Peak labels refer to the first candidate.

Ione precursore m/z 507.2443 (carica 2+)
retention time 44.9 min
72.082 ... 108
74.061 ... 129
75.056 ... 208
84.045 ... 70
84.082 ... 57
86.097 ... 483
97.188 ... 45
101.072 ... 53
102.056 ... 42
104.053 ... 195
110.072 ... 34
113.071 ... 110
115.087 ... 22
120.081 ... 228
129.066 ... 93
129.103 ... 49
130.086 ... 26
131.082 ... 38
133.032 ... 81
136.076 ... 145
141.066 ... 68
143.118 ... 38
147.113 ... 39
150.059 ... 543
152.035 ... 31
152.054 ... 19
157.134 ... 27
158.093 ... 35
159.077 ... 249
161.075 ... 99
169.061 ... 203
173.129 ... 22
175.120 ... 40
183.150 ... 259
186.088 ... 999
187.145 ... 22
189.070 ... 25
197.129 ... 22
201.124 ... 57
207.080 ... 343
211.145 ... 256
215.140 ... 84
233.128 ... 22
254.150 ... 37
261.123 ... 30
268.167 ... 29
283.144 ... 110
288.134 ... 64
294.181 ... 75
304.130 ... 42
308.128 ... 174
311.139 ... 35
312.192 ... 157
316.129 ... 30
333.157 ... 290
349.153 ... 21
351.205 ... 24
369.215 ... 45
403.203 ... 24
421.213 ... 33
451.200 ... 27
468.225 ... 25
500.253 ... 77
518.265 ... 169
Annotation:
mz,ion
74.061,imm. T
84.045,imm. Q-NH3
86.097,imm. L/I
101.072,imm. Q
104.053,imm. M
120.081,imm. F
131.082,TG-CO internal
136.076,imm. Y
141.066,TG-H2O internal
150.059,y1
158.093,a2
159.077,TG internal
169.061,b2-NH3
183.150,PL-CO internal
186.088,b2
187.145,LT-CO internal
189.070,y2-H2O
197.129,LT-H2O internal
207.080,y2
211.145,PL internal
215.140,LT internal
233.128,YP-CO internal
261.123,YP internal
283.144,FY-CO internal
294.181,PLT-H2O internal
308.128,y3
311.139,FY internal
312.192,PLT internal
316.129,b3-NH3
333.157,b3
369.215,PLTG internal
403.203,y4-H2O
421.213,y4
500.253,y5-H2O
518.265,y5
Ranking:
1. GQFYPLTGM | very high
Mods: none
Elemental formula: C47H68N10O13S
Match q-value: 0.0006
Precursor neutral mass: 1012.474 Da

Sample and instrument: Peptides were produced with trypsin as the protease. The measurements were made on Q Exactive HF.